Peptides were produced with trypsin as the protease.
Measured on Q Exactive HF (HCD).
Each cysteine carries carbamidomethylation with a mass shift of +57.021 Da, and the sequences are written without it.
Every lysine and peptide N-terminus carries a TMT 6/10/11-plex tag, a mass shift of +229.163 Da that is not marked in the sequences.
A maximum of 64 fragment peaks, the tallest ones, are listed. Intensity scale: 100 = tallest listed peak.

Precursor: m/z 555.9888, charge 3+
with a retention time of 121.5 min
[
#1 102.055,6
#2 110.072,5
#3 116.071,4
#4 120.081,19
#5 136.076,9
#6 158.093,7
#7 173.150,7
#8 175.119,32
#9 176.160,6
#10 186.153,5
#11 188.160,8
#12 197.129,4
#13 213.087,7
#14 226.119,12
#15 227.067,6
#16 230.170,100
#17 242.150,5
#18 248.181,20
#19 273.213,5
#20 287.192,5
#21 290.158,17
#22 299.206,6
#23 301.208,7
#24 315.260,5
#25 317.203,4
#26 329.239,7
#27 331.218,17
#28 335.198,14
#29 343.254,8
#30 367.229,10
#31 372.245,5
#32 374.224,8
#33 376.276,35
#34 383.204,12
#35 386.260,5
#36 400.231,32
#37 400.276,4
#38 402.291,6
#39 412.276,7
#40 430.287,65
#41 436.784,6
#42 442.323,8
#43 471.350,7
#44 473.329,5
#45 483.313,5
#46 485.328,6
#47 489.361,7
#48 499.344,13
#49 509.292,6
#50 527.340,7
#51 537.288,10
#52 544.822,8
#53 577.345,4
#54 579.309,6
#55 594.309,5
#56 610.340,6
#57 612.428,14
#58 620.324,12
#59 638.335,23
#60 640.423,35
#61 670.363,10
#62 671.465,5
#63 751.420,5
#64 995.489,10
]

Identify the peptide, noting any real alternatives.
TVPILQDNGVPQR [0.99]

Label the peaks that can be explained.
* 230.170 = whole tag
* 430.287 = b2
* 640.423 = b4
* 400.231 = y3
* 175.119 = y1
* 331.218 = b1
* 612.428 = a4
* 499.344 = a3
* 383.204 = y3-NH3
* 670.363 = y6
* 412.276 = b2-H2O
* 527.340 = b3
* 158.093 = y1-NH3
* 402.291 = a2

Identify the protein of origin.
Band 7 domain-containing protein (EMIHUDRAFT_436140, R1DW75), residues 306 to 318 (other genes whose proteins hold it: 3).

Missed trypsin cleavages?
Count: 0.

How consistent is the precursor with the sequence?
The calculated m/z comes out at 555.9877, for an error of +2.0 ppm.

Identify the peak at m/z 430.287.
Ion: b2. m/z: 430.287. Corresponds to the first 2 residues (TV), charge 1+.